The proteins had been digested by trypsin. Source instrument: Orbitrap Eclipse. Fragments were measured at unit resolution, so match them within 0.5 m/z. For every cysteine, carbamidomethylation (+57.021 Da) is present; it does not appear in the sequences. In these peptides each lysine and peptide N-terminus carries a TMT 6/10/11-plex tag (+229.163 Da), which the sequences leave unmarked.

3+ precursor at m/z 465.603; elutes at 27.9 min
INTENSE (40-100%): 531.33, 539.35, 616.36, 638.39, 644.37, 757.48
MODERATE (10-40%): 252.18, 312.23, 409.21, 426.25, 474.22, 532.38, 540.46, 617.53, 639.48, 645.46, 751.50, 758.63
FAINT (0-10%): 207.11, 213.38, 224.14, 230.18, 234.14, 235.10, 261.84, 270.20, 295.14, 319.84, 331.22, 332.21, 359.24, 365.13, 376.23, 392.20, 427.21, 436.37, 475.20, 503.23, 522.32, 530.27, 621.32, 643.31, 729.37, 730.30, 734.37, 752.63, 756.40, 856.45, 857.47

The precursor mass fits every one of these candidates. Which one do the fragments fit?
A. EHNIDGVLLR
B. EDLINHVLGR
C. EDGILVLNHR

C, sequence EDGILVLNHR.

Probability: 0.99
Peaks accounted for: {"270.20": "y(4)++", "295.14": "y(2)-NH3", "312.23": "y(2)", "319.84": "y(5)++", "331.22": "a(1)", "359.24": "b(1)", "376.23": "y(6)++", "409.21": "y(3)-NH3", "426.25": "y(3)", "427.21": "y(3) M+1", "474.22": "b(2)", "475.20": "b(2) M+1", "503.23": "a(3)", "522.32": "y(4)-NH3", "531.33": "b(3)", "532.38": "b(3) M+1", "539.35": "y(4)", "540.46": "y(4) M+1", "616.36": "a(4)", "638.39": "y(5)", "639.48": "y(5) M+1", "644.37": "b(4)", "645.46": "b(4) M+1", "751.50": "y(6)", "752.63": "y(6) M+1", "757.48": "b(5)", "758.63": "b(5) M+1", "856.45": "b(6)", "857.47": "b(6) M+1"}